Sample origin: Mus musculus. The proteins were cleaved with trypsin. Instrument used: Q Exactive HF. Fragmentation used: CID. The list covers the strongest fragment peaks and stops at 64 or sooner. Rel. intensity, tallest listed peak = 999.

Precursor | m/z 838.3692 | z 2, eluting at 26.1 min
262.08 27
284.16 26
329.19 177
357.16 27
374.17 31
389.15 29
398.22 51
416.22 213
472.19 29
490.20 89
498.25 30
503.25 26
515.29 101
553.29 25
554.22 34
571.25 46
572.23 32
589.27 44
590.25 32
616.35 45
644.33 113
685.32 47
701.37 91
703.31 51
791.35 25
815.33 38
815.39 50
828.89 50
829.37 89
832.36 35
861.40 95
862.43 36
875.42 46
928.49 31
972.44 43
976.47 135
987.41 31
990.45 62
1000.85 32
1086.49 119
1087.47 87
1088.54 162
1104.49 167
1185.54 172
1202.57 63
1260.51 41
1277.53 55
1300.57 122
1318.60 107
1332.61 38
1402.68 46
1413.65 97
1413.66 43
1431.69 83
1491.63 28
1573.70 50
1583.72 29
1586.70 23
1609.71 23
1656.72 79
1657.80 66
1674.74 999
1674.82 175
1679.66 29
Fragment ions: y3 at 329.19, y4 at 416.22, y5 at 515.29, y6 at 701.37, y7 at 861.40, y8 at 990.45, y9 at 1087.47, b2 at 262.08, b4 at 490.20, b5 at 589.27, b7 at 815.33, b10 at 1260.51, y8-H2O at 972.44, b3-H2O at 357.16, b4-H2O at 472.19, b5-H2O at 571.25, precursor-H2O++ at 829.37, internal VSP at 284.16, internal C(+57.02)ID at 389.15
Rank 1: TC(+57.02)IDVN(-17.03)EC(+57.02)WVSPGR, 0.60; alternatively none of these, 0.40